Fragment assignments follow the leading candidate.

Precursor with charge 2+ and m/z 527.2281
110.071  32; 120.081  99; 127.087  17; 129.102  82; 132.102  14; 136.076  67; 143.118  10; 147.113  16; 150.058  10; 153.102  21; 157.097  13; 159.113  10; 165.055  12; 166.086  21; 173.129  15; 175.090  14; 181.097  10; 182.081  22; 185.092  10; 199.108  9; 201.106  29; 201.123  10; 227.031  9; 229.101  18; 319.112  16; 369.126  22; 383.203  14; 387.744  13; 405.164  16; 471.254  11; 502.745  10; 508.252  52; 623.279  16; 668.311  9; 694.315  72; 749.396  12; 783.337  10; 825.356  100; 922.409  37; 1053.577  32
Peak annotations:
* 166.086 = y1
* 508.252 = y4
* 623.279 = y5
* 694.315 = y6
* 825.356 = y7
* 922.409 = y8
* 229.101 = b2
* 201.106 = a2
* 120.081 = imm F
Likeliest peptide: MPMADGREF [99%]
Chemical formula: C44H68N12O14S2; Calculated monoisotopic mass: 1052.4419 Da; Mass error: -0.3 ppm; Matched intensity: 44%; Cleavages seen: 6 of 8; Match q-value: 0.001; Protein match: Prostacyclin synthase (PTGIS, Q16647); Residues: 367-375; Order not shown by the fragments: G6-E8

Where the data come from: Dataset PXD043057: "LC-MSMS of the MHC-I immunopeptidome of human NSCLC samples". The origin of the sample is Homo sapiens. Conditions of this sample: material: lung tumor tissue; clinical group: non-small cell lung carcinoma; extract: MHC class I immunoprecipitation (W6/32), eluted peptides. No protease digestion was performed before the peptides were measured. Note that the instrument was orbitrap.